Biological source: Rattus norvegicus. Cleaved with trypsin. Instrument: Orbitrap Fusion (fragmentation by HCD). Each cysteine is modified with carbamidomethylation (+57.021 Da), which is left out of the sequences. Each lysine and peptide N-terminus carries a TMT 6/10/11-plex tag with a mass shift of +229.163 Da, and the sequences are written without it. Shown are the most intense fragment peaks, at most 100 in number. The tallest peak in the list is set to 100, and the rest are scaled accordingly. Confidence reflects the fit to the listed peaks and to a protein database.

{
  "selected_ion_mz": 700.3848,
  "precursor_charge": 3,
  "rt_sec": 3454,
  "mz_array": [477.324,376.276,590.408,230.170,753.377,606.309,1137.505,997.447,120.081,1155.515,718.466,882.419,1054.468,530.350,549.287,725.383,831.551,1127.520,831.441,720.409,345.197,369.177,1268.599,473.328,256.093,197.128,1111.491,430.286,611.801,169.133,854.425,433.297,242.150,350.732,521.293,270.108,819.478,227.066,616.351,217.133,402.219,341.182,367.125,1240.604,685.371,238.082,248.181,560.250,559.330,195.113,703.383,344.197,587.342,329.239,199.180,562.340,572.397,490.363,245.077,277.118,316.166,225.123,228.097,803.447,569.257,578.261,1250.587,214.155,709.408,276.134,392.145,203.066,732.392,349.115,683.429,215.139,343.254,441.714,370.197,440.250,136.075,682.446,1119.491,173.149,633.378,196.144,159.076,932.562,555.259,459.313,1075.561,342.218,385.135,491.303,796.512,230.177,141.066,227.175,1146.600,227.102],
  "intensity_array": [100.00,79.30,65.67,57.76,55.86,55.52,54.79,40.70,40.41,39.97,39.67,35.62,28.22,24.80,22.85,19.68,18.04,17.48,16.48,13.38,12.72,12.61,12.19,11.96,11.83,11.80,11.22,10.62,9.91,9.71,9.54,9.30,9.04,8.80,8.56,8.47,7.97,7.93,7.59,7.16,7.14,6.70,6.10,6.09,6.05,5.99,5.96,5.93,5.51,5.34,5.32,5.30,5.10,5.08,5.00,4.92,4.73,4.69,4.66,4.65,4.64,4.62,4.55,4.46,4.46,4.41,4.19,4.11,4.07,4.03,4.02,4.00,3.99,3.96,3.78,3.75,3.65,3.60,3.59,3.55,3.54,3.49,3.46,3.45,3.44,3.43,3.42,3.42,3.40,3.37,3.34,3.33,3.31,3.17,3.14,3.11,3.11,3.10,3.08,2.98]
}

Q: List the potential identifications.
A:
1. DGFGFEDGTLLQLTK | 99%

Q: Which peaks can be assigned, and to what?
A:
120.081,immonium F
141.066,GT-H2O internal
159.076,GT internal
197.128,TL-H2O internal
199.180,LL-CO internal
214.155,LQ-CO internal
215.139,TL internal
227.066,ED-H2O internal
227.175,LL internal
230.170,cleaved tag
242.150,LQ internal
245.077,ED internal
277.118,FE internal
345.197,b(1)
350.732,y(4)-H2O^2+
376.276,y(1)
392.145,FED internal
402.219,b(2)
459.313,y(2)-H2O
477.324,y(2)
521.293,a(3)
549.287,b(3)
572.397,y(3)-H2O
590.408,y(3)
606.309,b(4)
718.466,y(4)
725.383,a(5)
753.377,b(5)
831.551,y(5)
854.425,a(6)
882.419,b(6)
997.447,b(7)
1054.468,b(8)
1127.520,a(9)
1137.505,b(9)-H2O
1155.515,b(9)
1240.604,a(10)
1250.587,b(10)-H2O
1268.599,b(10)

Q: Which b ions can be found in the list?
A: b1, b2, b3, b4, b5, b6, b7, b8, b9 and b10.